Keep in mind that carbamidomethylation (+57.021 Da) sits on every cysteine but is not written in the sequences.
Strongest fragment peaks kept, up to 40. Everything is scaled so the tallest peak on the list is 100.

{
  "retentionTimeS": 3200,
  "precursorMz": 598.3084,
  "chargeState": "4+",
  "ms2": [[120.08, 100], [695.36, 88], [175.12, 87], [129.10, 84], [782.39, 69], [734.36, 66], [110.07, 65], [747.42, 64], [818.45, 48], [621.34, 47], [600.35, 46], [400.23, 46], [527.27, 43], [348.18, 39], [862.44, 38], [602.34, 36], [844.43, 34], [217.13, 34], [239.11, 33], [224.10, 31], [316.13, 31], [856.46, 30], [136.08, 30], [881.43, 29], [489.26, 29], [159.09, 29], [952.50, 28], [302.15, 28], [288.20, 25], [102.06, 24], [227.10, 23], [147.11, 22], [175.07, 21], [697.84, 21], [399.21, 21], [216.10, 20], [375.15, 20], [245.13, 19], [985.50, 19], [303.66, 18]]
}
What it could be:
- SSEAIKESSKFPFGISPAQSHR: high
Modified residues: none
Error: +0.8 ppm
Matched intensity: 40%
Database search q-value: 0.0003
Protein: AT-rich interactive domain-containing protein 1A (ARID1A, O14497)
Position in protein: 1929-1950
Protein's organism: Homo sapiens
Marked peaks: {"120.08": "F immonium", "695.36": "y6", "175.12": "y1", "782.39": "y7", "110.07": "H immonium", "527.27": "y4", "348.18": "y6²⁺", "952.50": "y9", "302.15": "int PFG", "102.06": "E immonium", "175.07": "b2", "399.21": "y3", "375.15": "b4"}

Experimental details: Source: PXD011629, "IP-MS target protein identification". Conditions of this sample: material: SDS-PAGE gel band of immunoprecipitate; treatment: immunoprecipitation with monoclonal antibody; extract: antibody pull-down, in-gel digest. The digestion used trypsin. Fragmentation by HCD.